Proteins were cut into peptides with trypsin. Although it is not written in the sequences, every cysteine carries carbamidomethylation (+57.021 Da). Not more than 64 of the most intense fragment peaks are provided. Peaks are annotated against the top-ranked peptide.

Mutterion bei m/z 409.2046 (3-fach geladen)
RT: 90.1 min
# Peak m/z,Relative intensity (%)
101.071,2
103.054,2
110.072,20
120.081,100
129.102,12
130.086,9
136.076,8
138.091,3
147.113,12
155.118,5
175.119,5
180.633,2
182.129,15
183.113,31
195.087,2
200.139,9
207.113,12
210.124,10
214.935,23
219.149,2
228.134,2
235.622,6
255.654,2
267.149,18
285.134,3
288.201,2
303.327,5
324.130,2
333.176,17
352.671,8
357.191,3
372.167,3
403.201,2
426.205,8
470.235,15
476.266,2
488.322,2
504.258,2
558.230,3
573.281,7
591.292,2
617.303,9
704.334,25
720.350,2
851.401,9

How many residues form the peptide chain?
Length: 10 residues.

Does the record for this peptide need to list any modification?
Negative.

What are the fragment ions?
147.113,y1 +K
333.176,y3 +GE
470.235,y4 +H
235.622,y4²⁺
617.303,y5 +F
704.334,y6 +S
352.671,y6²⁺
851.401,y7 +F
426.205,y7²⁺
228.134,b2 +QV
129.102,y1-H2O
130.086,y1-NH3
210.124,b2-H2O
357.191,b3-H2O
504.258,b4-H2O
591.292,b5-H2O
101.071,a1
200.139,a2
403.201,precursor-H2O³⁺
195.087,internal HG
285.134,internal FH
324.130,internal HGE
372.167,internal SFH
110.072,immonium H
120.081,immonium F

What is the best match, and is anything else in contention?
QVFFSFHGEK
Est. probability: 99%
Lower-ranked matches: none in contention

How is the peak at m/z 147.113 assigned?
You are looking at y1 at m/z 147.113, which corresponds to the last residue (K), charge 1+.

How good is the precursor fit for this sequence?
The theoretical value, m/z 409.2049, yields a relative error of -0.6 ppm.

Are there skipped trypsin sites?
Zero missed sites.